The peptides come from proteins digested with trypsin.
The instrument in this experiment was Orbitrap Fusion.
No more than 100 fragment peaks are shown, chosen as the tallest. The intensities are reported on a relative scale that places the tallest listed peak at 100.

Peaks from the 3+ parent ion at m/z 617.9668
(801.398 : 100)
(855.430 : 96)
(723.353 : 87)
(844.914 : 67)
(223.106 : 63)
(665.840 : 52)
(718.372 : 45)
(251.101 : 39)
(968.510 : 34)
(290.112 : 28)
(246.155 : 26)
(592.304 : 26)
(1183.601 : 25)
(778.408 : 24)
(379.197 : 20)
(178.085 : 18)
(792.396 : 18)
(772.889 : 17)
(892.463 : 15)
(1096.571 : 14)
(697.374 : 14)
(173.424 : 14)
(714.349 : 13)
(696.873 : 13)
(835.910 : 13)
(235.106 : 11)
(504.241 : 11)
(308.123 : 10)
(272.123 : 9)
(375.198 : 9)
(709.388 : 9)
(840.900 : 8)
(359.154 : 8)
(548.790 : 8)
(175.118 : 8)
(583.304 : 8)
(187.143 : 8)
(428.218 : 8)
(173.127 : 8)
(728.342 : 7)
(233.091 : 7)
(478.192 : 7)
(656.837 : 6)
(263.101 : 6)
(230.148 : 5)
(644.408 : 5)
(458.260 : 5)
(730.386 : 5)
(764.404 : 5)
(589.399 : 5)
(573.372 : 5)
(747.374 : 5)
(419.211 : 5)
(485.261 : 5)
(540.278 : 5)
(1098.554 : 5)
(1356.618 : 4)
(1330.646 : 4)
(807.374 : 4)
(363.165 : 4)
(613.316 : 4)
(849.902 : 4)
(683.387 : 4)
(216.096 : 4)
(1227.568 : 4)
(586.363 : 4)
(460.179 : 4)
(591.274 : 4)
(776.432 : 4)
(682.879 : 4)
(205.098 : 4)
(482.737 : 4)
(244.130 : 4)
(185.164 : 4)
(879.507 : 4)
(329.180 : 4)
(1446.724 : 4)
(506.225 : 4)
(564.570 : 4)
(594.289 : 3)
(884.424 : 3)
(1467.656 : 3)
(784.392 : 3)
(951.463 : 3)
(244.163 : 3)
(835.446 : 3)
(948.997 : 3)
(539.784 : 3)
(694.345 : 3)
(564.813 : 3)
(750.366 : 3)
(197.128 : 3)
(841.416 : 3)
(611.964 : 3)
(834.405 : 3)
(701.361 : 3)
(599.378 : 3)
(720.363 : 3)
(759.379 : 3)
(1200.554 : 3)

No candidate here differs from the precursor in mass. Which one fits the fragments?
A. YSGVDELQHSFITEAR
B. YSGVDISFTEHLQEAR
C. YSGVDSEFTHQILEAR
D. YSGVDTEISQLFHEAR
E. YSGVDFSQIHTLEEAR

YSGVDFSQIHTLEEAR, labeled E. Matched b and y ions by option: 10 for A, 10 for B, 10 for C, 10 for D and 19 for E.

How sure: 0.99
Ions assigned: y1 +R 175.118, y2 +A 246.155, y3 +E 375.198, y4 +E 504.241, y6 +TL 718.372, y7 +H 855.430, y7(2+) 428.218, y8 +I 968.510, y9 +Q 1096.571, y9(2+) 548.790, y10 +S 1183.601, y10(2+) 592.304, y11(2+) +F 665.840, y12(2+) +D 723.353, y13(2+) +V 772.889, y14(2+) +G 801.398, y15(2+) +S 844.914, b2 +YS 251.101, b3 +G 308.123, y7-18(2+) 419.211, y9-18(2+) 539.784, y9-17(2+) 540.278, y10-18(2+) 583.304, y11-18(2+) 656.837, y12-18(2+) 714.349, y14-18(2+) 792.396, y15-18(2+) 835.910, b2-18 233.091, b3-18 290.112, b12-18 1330.646, a2 223.106, parent-18(3+) 611.964, int SQ 216.096, int FS 235.106, int SGV 244.130, int DF 263.101, int GVD 272.123, int SQI 329.180, int SGVD 359.154, int FSQ 363.165, int DFSQ 478.192